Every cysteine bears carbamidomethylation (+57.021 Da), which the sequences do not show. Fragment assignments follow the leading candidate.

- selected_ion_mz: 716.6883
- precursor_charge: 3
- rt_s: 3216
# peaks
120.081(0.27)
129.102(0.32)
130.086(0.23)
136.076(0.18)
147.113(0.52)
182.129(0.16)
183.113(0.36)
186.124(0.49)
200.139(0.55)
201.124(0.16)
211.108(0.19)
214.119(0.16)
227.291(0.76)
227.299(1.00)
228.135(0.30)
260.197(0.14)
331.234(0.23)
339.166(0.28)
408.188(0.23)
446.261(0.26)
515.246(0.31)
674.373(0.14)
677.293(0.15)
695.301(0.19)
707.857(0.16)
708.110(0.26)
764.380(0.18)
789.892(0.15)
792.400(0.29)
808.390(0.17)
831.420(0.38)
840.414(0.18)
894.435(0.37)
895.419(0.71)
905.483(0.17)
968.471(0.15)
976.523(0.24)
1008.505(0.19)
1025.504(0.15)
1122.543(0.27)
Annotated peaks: y1 +K 147.113 | y6 695.301 | y7 +L 808.390 | y8 +S 895.419 | y9 +I 1008.505 | b5 515.246 | b8 +PLD 840.414 | b9 +Q 968.471 | y1-H2O 129.102 | y1-NH3 130.086 | y6-H2O 677.293 | y8-CH4SO 831.420 | b11-H2O 1122.543
Proposed sequence: LGTDQPLDQATISLQM[Oxidation]GTN[Deamidated]K - 0.75; or LGTDQPLDQATISLQ[Deamidated]M[Oxidation]GTNK - 0.15
Protein: Calponin-1 (CNN1, P51911)
Protein positions: 193-212

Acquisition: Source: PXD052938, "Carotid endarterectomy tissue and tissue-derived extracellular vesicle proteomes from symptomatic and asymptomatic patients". The sample comes from Homo sapiens. The peptides result from digestion with trypsin. Which instrument and fragmentation? Orbitrap Exploris 480 and HCD.